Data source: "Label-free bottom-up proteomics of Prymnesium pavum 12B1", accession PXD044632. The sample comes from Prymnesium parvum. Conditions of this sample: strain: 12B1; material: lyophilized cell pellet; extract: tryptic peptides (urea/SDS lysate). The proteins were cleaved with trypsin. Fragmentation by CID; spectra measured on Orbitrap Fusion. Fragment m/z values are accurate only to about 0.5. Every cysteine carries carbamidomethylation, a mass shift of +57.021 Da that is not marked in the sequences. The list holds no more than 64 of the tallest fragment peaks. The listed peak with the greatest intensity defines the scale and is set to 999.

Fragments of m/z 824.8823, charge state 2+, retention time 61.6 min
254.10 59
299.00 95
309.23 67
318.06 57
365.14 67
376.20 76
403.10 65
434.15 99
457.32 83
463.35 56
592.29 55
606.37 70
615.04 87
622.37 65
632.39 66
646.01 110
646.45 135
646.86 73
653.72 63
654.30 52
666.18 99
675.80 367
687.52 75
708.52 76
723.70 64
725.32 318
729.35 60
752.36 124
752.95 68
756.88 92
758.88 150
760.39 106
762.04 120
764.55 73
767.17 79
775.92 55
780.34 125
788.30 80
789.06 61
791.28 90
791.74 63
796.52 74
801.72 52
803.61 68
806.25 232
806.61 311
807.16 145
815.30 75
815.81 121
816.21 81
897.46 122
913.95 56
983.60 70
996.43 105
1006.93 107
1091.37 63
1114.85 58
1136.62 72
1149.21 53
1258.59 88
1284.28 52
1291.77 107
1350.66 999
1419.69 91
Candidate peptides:
1. AQVPEQVCASDVMSK (high)
Modifications: only the fixed ones
Mass error: -5.8 ppm
Share of listed intensity explained: 37%
Backbone bonds with an ion: 6 of 14
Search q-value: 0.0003
Observed mass: 1647.750 Da
Stretches of unproven order: A1-Q2, P4-Q6, C8-A9, S10-V12, M13-K15
Fragment ions: 299.00 is b3, 365.14 is y3, 666.18 is y6, 675.80 is y12++, 725.32 is y13++, 752.36 is b7, 780.34 is y14-H2O++, 815.81 is p-H2O++, 897.46 is y8, 983.60 is b9, 996.43 is y9, 1350.66 is y12